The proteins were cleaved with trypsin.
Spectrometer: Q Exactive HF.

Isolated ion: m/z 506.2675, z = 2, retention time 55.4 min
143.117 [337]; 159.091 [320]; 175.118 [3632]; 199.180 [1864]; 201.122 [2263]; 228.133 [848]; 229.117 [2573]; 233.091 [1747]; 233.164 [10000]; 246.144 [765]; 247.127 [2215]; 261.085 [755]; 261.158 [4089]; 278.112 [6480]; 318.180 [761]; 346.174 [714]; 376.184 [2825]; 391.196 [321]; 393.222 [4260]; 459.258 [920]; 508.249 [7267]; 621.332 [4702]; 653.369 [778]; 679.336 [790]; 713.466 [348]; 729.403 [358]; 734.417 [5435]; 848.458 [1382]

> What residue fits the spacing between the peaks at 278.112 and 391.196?
A residue mass of 113.084, that of leucine or isoleucine (L/I), matches the observed gap of 113.084.

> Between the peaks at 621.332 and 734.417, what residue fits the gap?
The gap comes to 113.085. The residue that fits is leucine or isoleucine (L/I), residue mass 113.084.

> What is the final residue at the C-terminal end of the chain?
Arginine, i.e. R.

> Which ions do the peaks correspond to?
m/z 175.118: y1
m/z 201.122: internal ID-CO
m/z 228.133: internal NL
m/z 229.117: internal ID
m/z 261.085: b2-NH3
m/z 278.112: b2
m/z 376.184: internal IDF
m/z 391.196: b3
m/z 393.222: y3
m/z 508.249: y4
m/z 621.332: y5
m/z 734.417: y6
m/z 848.458: y7

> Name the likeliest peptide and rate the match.
YNLIDFAR
Match confidence: 0.99
Alternatives: -

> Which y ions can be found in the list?
y1, y3, y4, y5, y6 and y7.

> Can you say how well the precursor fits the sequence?
The expected m/z is 506.2665, making the error +1.9 ppm.

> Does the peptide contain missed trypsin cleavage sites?
None.

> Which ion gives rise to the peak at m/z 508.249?
m/z 508.249 is labelled y4, which refers to the last 4 residues (DFAR), charge 1+.